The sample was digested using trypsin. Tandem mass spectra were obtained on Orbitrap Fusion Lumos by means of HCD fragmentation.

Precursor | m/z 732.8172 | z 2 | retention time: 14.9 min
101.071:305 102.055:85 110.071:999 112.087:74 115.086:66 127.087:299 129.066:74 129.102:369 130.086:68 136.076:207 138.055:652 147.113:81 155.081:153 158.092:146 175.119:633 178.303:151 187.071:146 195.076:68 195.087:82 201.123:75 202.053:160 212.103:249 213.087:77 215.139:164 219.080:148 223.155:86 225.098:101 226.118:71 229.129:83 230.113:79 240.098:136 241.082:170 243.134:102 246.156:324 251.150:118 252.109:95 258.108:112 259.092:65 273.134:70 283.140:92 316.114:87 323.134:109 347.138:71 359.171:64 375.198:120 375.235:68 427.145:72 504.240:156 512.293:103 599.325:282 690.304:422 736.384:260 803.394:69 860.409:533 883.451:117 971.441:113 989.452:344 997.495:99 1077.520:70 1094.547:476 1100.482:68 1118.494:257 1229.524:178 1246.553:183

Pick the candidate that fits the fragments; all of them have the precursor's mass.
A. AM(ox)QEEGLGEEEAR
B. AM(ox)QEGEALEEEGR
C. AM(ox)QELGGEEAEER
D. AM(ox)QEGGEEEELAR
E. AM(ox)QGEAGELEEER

Result: A, AM(ox)QEEGLGEEEAR.

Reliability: near certain, 99%
Annotation: 101.071 -> imm. Q | 102.055 -> imm. E | 112.087 -> imm. R-17 | 155.081 -> b2-64 | 158.092 -> y1-17 | 175.119 -> y1 | 219.080 -> b2 | 229.129 -> y2-17 | 246.156 -> y2 | 283.140 -> b3-64 | 316.114 -> int EEG | 347.138 -> b3 | 375.198 -> y3 | 504.240 -> y4 | 690.304 -> y6 | 803.394 -> y7 | 860.409 -> y8 | 971.441 -> y9-18 | 989.452 -> y9 | 1100.482 -> y10-18 | 1118.494 -> y10 | 1229.524 -> y11-17 | 1246.553 -> y11